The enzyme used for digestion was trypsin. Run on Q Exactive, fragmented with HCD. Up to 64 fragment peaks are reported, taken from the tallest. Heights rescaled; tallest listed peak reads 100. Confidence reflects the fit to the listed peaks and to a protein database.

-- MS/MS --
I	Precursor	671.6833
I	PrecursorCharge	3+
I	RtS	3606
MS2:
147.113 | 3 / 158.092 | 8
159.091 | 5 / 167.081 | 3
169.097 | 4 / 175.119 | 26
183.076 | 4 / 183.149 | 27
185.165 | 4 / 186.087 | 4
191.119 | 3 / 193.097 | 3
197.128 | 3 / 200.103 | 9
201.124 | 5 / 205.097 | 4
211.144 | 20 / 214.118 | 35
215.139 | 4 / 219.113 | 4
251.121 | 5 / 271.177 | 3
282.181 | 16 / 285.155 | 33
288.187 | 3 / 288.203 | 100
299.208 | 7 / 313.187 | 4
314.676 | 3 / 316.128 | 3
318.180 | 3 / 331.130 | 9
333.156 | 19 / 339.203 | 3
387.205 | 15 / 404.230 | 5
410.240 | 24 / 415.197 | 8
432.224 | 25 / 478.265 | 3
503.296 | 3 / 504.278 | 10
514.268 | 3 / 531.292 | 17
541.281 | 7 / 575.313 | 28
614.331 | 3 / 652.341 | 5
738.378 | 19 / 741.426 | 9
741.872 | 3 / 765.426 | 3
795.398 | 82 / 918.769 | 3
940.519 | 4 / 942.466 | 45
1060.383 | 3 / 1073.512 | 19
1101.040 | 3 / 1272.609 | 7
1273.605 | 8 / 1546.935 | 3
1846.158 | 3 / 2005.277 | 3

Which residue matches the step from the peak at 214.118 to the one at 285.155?
Gap of 71.037 observed, consistent with residue mass 71.037 for alanine (A).

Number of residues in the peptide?
Length: 18 residues.

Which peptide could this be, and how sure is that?
VNAFVPLAQMFGYATDLR
Confidence: high, 99%

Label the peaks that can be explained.
- 158.09: y1-NH3
- 175.12: y1
- 183.15: PL-CO internal
- 186.09: NA internal
- 191.12: AF-CO internal
- 197.13: VP internal
- 200.10: AQ internal
- 205.10: FG internal
- 211.14: PL internal
- 214.12: b2
- 219.11: AF internal
- 271.18: y2-NH3
- 282.18: PLA internal
- 285.16: b3
- 288.20: y2
- 313.19: LAQ internal
- 318.18: AFV internal
- 333.16: NAF internal
- 404.23: a4
- 410.24: PLAQ internal
- 415.20: b4-NH3
- 432.22: b4
- 503.30: a5
- 504.28: y4
- 514.27: b5-NH3
- 531.29: b5
- 541.28: PLAQM internal
- 575.31: y5
- 738.38: y6
- 741.43: b7
- 741.87: y13²⁺
- 795.40: y7
- 940.52: b9
- 942.47: y8
- 1073.51: y9
- 1272.61: y11
- 1273.61: y11 isotope

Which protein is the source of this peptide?
Elongation factor G (fusA, A0A2A7ADE3, Faecalibacterium prausnitzii), residues 657 to 674 (other genes whose proteins hold it: 1).

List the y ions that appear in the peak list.
y1, y2, y4, y5, y6, y7, y8, y9, y11 and y13.